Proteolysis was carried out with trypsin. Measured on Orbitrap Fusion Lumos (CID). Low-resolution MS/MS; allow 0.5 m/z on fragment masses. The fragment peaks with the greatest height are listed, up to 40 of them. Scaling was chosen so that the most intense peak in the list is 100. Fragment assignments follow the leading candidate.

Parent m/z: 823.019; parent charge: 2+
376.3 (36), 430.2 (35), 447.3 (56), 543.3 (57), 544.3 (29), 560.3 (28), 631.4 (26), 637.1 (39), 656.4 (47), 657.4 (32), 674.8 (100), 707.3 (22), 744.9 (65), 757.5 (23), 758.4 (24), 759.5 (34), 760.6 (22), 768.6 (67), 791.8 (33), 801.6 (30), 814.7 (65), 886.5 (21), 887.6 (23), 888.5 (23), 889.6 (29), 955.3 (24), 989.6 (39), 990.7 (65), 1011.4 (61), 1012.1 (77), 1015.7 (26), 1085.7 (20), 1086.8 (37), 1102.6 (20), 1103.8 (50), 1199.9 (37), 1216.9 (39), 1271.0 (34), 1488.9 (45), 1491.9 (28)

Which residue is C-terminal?
Residue: lysine (K).

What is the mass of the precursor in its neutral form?
Applying (m/z − 1.00728) × 2 yields 1644.023 Da.

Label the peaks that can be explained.
y1+ = 376.3, y2+ = 447.3, y3+ = 560.3, y4+ = 631.4, y5+ = 759.5, y6+ = 888.5, y7+ = 989.6, y8+ = 1102.6, b2+ = 430.2, b3+ = 543.3, b4+ = 656.4, b5+ = 757.5, b6+ = 886.5, b8+ = 1085.7

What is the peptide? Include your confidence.
[TMT6plex]-SILLTEQALAK[TMT6plex] (high)